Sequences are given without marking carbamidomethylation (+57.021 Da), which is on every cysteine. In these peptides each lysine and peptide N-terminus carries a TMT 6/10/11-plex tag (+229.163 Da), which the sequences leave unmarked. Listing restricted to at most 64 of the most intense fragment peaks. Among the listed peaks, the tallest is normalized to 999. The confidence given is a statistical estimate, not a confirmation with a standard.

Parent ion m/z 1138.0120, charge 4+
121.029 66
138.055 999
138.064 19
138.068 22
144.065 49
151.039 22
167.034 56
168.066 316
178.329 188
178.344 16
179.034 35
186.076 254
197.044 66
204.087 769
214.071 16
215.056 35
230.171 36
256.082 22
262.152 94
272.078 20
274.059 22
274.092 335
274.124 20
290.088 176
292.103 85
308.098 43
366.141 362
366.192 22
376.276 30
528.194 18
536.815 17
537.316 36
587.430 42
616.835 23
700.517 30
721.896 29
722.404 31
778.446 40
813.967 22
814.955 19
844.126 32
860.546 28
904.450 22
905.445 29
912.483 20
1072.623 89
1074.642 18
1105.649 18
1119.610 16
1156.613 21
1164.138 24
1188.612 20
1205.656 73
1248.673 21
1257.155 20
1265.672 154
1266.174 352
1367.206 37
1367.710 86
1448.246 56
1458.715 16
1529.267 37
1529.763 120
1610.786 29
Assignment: KLCPDCPLLAPLN(+2220.77)DSR via the M+1 peak
Posterior probability: 90%
Calculated mass: 4547.0217 Da; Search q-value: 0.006; Protein: Alpha-2-HS-glycoprotein (AHSG, P12763); Protein positions: 144-159; Order not fixed by the main ion series: P4-D5, P7-L8, P11-D14, S15-R16
Marked peaks:
- 138.055: HexNAc fragment oxonium
- 204.087: HexNAc oxonium
- 366.141: HexHexNAc oxonium
- 1266.174: Y1^2 13C
- 274.092: NeuAc-H2O oxonium
- 168.066: HexNAc-2H2O oxonium
- 186.076: HexNAc-H2O oxonium
- 290.088: NeuGc-H2O oxonium
- 1265.672: Y1^2
- 1529.763: Y4^2 13C
- 262.152: y(2)
- 1072.623: b(5)
- 1367.710: Y2^2 13C
- 292.103: NeuAc oxonium
- 1448.246: Y3^2
- 144.065: HexNAc fragment oxonium
- 308.098: NeuGc oxonium
- 587.430: b(1)
- 778.446: b(9)^2
- 1367.206: Y2^2
- 1529.267: Y4^2
- 537.316: b(5)^2 13C
- 230.171: intact tag
- 844.126: Y1^3
- 722.404: b(8)^2 13C
- 700.517: b(2)
- 721.896: b(8)^2
- 860.546: b(3)
- 1164.138: Y0^2
- 616.835: b(6)^2
- 813.967: b(10)^2
- 274.124: internal-LC
- 528.194: Hex2HexNAc oxonium
- 536.815: b(5)^2

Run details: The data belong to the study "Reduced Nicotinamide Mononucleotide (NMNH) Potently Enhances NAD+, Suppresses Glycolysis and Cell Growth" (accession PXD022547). Source species: Homo sapiens. Sample conditions: material: cultured cells. Proteins were subjected to digestion with trypsin. Mass spectrometer Orbitrap Fusion Lumos, fragmentation HCD.